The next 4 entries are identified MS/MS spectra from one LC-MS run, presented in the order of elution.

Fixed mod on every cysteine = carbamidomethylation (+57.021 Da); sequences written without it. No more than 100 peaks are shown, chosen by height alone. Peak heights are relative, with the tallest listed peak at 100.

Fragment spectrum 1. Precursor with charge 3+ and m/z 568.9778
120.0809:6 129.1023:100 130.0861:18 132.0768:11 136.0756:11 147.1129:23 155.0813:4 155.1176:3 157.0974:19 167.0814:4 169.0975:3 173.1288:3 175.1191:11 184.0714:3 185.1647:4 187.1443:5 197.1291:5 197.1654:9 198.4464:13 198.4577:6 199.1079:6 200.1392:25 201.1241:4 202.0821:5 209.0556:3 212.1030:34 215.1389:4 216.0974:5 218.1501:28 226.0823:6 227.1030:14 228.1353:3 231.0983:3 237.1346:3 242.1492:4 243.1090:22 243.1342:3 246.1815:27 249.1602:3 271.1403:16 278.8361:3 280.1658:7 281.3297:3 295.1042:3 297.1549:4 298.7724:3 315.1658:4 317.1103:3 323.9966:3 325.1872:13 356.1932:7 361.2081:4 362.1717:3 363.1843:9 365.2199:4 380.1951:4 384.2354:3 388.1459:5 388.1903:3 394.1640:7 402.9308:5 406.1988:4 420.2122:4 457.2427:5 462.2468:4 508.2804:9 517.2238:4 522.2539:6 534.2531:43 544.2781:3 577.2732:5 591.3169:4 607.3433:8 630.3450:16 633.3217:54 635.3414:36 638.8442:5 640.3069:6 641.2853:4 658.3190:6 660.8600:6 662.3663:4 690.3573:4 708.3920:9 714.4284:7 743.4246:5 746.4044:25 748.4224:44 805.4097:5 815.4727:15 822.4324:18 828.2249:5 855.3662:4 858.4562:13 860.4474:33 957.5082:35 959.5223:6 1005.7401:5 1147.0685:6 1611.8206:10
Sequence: KTEYLLPNIVNSDAK
Posterior probability: 0.99
Also possible: nothing close
Elemental formula: C76H125N19O25 | Intensity explained: 51% | Measured neutral mass: 1703.912 Da
Peak labels: 129.1023 (y(1)-H2O); 130.0861 (y(1)-NH3); 136.0756 (immonium Y); 147.1129 (y(1)); 200.1392 (y(2)-H2O); 201.1241 (y(2)-NH3); 218.1501 (y(2)); 315.1658 (y(3)-H2O); 317.1103 (NSD internal); 325.1872 (LPN internal); 388.1459 (NSDA internal); 388.1903 (EYL-H2O internal); 394.1640 (TEY internal); 406.1988 (EYL internal); 420.2122 (y(4)); 517.2238 (y(5)-NH3); 522.2539 (b(4)); 534.2531 (y(5)); 607.3433 (a(5)); 633.3217 (y(6)); 635.3414 (b(5)); 746.4044 (y(7)); 748.4224 (b(6)); 860.4474 (y(8)); 957.5082 (y(9)); 959.5223 (b(8))

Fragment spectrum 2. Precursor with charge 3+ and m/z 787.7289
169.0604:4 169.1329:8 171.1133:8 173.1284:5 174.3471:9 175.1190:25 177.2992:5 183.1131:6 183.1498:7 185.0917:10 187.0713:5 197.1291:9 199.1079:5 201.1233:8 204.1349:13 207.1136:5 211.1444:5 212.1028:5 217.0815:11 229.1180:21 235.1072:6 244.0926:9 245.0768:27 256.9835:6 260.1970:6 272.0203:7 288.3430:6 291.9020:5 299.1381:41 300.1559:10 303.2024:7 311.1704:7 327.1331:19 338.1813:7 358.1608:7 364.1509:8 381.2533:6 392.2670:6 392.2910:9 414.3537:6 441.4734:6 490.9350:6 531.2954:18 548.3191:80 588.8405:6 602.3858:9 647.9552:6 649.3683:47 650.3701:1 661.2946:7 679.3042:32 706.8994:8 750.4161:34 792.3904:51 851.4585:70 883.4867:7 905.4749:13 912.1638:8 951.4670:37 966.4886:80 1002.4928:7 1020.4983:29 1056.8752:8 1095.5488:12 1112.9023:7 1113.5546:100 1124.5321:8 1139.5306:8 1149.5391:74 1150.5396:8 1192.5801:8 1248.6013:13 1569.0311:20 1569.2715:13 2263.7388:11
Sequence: KSDSNFIIDEVFDTTTPLYR
Posterior probability: 0.99
Also possible: nothing close
Elemental formula: C106H161N25O36 | Intensity explained: 66% | Measured neutral mass: 2360.165 Da
Peak labels: 175.1190 (y(1)); 183.1498 (PL-CO internal); 199.1079 (b(2)-NH3); 201.1233 (ID-CO internal); 211.1444 (PL internal); 217.0815 (DT internal); 229.1180 (ID internal); 245.0768 (DE internal); 300.1559 (TTP internal); 338.1813 (y(2)); 358.1608 (IDE internal); 364.1509 (FDT internal); 531.2954 (y(4)-NH3); 548.3191 (y(4)); 649.3683 (y(5)); 650.3701 (y(5)+i); 661.2946 (b(6)-H2O); 679.3042 (b(6)); 750.4161 (y(6)); 792.3904 (b(7)); 851.4585 (y(7)); 905.4749 (b(8)); 966.4886 (y(8)); 1002.4928 (b(9)-H2O); 1020.4983 (b(9)); 1095.5488 (y(9)-H2O); 1113.5546 (y(9)); 1149.5391 (b(10)); 1150.5396 (b(10)+i); 1248.6013 (b(11))

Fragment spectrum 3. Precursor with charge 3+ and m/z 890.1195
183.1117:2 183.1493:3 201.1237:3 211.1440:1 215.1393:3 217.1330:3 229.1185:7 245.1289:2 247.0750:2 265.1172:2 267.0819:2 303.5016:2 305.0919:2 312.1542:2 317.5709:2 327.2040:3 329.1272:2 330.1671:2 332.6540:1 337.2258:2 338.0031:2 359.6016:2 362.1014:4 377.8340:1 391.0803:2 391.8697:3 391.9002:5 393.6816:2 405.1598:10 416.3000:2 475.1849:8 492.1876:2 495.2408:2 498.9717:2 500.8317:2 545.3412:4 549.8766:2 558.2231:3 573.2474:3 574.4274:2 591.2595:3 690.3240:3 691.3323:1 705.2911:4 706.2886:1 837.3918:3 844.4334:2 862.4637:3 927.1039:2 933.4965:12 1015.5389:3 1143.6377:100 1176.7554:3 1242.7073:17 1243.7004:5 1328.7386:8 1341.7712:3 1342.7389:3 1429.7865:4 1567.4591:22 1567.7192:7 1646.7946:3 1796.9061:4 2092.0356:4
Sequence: LDMDLTFPFCSVVPIATTDELRK
Posterior probability: 0.90
Also possible: nothing close
Elemental formula: C119H190N28O37S2 | Intensity explained: 62% | Measured neutral mass: 2667.337 Da
Peak labels: 183.1493 (PI-CO internal); 201.1237 (a(2)); 211.1440 (PI internal); 215.1393 (LT internal); 217.1330 (FP-CO internal); 229.1185 (b(2)); 245.1289 (FP internal); 247.0750 (DM internal); 312.1542 (DLT-H2O internal); 330.1671 (DLT internal); 362.1014 (DMD internal); 405.1598 (PFC internal); 416.3000 (y(3)); 475.1849 (b(4)); 545.3412 (y(4)); 591.2595 (PFCSV internal); 690.3240 (PFCSVV internal); 691.3323 (PFCSVV internal+i); 862.4637 (y(7)); 933.4965 (y(8)); 1143.6377 (y(10)); 1242.7073 (y(11)); 1243.7004 (y(11)+i); 1341.7712 (y(12))

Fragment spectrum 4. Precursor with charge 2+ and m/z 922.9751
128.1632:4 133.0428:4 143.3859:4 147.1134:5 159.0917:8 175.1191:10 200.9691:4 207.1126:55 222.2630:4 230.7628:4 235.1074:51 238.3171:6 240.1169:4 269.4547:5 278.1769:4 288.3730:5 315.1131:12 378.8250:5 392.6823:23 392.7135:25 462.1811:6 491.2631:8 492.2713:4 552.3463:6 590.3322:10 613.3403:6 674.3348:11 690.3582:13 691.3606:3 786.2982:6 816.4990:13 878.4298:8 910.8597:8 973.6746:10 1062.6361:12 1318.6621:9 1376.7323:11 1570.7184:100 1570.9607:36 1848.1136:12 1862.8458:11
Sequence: SFFSPGCFVIIVTGWK
Posterior probability: 0.90
Also possible: nothing close
Elemental formula: C90H129N19O21S | Intensity explained: 38% | Measured neutral mass: 1843.936 Da
Peak labels: 133.0428 (immonium C(cam)); 147.1134 (y(1)); 159.0917 (immonium W); 207.1126 (a(2)); 235.1074 (b(2)); 315.1131 (PGC internal); 462.1811 (PGCF internal); 491.2631 (y(4)); 492.2713 (y(4)+i); 590.3322 (y(5)); 674.3348 (PGCFVI internal); 816.4990 (y(7)); 1062.6361 (y(9)); 1376.7323 (y(12))

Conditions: The sample analysed here came from Schistosoma mansoni. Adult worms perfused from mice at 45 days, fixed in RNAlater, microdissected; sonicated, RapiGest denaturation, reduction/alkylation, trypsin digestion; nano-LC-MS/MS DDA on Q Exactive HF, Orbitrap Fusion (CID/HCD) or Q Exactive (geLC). The sample: material: esophageal fragment; time: adult, 45 days after mouse infection. Digestion was done with trypsin.